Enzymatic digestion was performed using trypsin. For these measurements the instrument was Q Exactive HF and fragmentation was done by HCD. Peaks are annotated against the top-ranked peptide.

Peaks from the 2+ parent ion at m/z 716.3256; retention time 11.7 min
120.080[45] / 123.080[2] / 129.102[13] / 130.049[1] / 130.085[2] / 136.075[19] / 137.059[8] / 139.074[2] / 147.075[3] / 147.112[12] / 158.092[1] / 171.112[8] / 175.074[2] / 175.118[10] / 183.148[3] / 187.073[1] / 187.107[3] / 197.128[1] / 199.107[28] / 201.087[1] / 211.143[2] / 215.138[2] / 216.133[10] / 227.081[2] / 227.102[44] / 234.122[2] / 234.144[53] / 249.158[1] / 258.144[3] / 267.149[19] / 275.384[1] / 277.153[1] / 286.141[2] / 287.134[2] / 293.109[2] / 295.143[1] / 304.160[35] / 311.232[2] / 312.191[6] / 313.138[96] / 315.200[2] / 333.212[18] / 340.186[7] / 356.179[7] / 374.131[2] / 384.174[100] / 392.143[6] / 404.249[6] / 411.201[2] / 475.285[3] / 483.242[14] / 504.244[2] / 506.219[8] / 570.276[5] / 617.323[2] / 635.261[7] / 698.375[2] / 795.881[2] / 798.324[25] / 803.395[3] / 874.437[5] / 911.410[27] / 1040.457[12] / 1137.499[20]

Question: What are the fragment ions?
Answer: 175.12: y1 +R, 304.16: y2 +E, 506.22: y4 +SD, 635.26: y5 +E, 798.32: y6 +Y, 911.41: y7 +I, 1040.46: y8 +E, 1137.50: y9 +P, 295.14: b2 +FF, 158.09: y1-NH3, 287.13: y2-NH3, 267.15: a2, 340.19: internal-PEI, 120.08: imm F, 136.08: imm Y

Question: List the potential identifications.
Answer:
1. FFPEIYESDER: 0.99

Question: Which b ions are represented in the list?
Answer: b2.